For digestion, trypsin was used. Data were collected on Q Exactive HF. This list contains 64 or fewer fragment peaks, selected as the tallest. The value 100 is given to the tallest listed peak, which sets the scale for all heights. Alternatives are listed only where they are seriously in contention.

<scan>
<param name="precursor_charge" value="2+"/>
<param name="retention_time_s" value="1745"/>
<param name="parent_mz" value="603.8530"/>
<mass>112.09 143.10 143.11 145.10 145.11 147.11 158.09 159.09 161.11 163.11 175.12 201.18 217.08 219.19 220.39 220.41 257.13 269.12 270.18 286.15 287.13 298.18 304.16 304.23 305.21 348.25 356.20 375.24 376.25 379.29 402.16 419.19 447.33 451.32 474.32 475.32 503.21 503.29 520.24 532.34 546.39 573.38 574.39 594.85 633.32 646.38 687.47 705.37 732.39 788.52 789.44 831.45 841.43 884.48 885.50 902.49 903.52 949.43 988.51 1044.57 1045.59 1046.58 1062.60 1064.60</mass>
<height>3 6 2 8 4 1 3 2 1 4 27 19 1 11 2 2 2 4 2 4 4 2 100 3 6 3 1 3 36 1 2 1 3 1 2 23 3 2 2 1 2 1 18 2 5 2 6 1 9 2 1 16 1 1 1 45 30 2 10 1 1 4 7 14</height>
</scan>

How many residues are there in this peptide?
8 residues.

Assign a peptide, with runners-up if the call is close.
- [iTRAQ8plex]-AVVITDER | firm

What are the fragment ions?
  112.09 imm R-NH3
  158.09 y1-NH3
  175.12 y1
  217.08 int. TD
  286.15 y2-H2O
  287.13 y2-NH3
  304.16 y2
  305.21 cleaved tag
  348.25 a1
  376.25 b1
  402.16 y3-NH3
  419.19 y3
  475.32 b2
  503.21 y4-NH3
  520.24 y4
  546.39 a3
  574.39 b3
  594.85 precursor-H2O++
  633.32 y5
  687.47 b4
  732.39 y6
  788.52 b5
  831.45 y7